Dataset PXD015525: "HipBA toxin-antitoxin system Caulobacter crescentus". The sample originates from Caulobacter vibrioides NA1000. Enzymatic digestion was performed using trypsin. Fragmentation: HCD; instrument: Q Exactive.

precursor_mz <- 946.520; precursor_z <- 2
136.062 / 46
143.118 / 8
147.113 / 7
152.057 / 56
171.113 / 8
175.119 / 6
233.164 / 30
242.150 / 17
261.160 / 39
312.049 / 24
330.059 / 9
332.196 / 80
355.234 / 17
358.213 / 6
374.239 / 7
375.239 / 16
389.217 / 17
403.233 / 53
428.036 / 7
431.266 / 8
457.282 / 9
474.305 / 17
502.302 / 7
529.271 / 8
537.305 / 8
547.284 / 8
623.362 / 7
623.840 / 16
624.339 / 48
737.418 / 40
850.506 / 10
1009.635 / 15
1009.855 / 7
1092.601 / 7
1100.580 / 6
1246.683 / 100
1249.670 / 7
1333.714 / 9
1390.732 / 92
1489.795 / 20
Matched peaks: 147.11 -> y1 +K, 374.24 -> y3 +NL, 537.31 -> y4 +Y, 624.34 -> y5 +S, 737.42 -> y6 +L, 850.51 -> y7 +I, 1092.60 -> y10 +GNA, 1246.68 -> y12 +PG, 623.84 -> y12²⁺, 1333.71 -> y13 +S, 1390.73 -> y14 +G, 1489.80 -> y15 +V, 261.16 -> b2 +FL, 332.20 -> b3 +A, 403.23 -> b4 +A, 502.30 -> b5 +V, 233.16 -> a2, 375.24 -> a4, 474.31 -> a5, 143.12 -> internal AV-CO, 171.11 -> internal AV, 242.15 -> internal AAV, 355.23 -> internal LAAV
Possible peptides:
1. FLAAVGSPGGNAILSYNLK (99%)
Mods: none
Formula: C87H138N22O25
Monoisotopic mass: 1891.0203 Da
Explained intensity: 73%
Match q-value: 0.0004
Measured neutral mass: 1891.025 Da
Stretches of unproven order: F1-L2, P8-G9, G10-A12, N17-L18